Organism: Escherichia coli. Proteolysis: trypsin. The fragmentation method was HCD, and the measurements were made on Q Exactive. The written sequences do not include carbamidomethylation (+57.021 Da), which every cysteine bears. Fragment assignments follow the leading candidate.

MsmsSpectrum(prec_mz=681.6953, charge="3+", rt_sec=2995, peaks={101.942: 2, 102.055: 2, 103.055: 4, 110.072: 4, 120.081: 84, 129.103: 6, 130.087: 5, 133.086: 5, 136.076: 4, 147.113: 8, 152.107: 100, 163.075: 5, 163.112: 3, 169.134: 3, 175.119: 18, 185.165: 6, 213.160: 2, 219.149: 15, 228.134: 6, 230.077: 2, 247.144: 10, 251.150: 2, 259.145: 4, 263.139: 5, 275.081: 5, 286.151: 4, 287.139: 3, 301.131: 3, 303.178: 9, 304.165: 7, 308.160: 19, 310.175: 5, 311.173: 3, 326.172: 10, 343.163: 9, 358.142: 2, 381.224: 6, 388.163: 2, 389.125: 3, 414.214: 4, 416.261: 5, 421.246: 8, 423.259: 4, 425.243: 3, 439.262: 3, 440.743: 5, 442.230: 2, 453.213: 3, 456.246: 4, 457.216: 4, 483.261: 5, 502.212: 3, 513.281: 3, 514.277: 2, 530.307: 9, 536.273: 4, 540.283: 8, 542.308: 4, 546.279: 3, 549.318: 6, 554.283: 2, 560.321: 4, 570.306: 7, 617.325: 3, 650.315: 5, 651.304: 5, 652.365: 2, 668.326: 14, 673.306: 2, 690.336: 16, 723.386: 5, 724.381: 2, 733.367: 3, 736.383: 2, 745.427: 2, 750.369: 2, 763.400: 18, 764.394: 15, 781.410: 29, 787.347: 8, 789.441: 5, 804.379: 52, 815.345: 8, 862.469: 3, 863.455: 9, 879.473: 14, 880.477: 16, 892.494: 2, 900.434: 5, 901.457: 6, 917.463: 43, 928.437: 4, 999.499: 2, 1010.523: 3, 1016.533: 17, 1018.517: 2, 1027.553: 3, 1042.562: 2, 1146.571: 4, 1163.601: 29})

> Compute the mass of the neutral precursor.
A neutral mass of 2042.064 Da follows from (m/z − 1.00728) × 3.

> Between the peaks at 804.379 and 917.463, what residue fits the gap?
Taking the difference yields 113.084, in agreement with leucine or isoleucine (L/I), residue mass 113.084.

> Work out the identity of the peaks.
120.08 imm. F | 804.38 y6+ | 917.46 y7+ | 781.41 b6+ | 1163.60 y9+ | 308.16 b2-H2O+ | 763.40 b6-H2O+ | 175.12 y1+ | 1016.53 y8+ | 880.48 b7+ | 690.34 y5+ | 219.15 internal VF-CO | 668.33 b5+ | 326.17 b2+ | 247.14 internal VF | 343.16 internal LDN | 863.46 b7-NH3+ | 530.31 y4+ | 303.18 y2+ | 787.35 y6-NH3+ | 421.25 b3-H2O+ | 185.17 internal LV-CO | 228.13 internal NL | 900.43 y7-NH3+ | 416.26 y3+ | 650.32 b5-H2O+ | 440.74 b7++ | 275.08 internal NC | 651.30 b5-NH3+ | 1146.57 y9-NH3+ | 456.25 internal LDNL | 286.15 y2-NH3+ | 536.27 b4-H2O+ | 425.24 internal K[+68.0262]LD | 1027.55 b8+ | 1010.52 b8-NH3+ | 862.47 b7-H2O+ | 389.13 internal NCN | 513.28 y4-NH3+ | 502.21 internal INCN | 213.16 internal LV | 673.31 y5-NH3+ | 554.28 b4+ | 102.06 a1+ | 999.50 y8-NH3+ | 388.16 internal INC | 442.23 internal DNLV | 230.08 internal DN | 514.28 b8++

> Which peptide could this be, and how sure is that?
EK[+68.0262]LDNLVFVINCNLQR
Confidence in the match: very strong, 99%

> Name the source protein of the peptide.
Pyruvate dehydrogenase E1 component (aceE, P0AFG9), residues 249 to 264.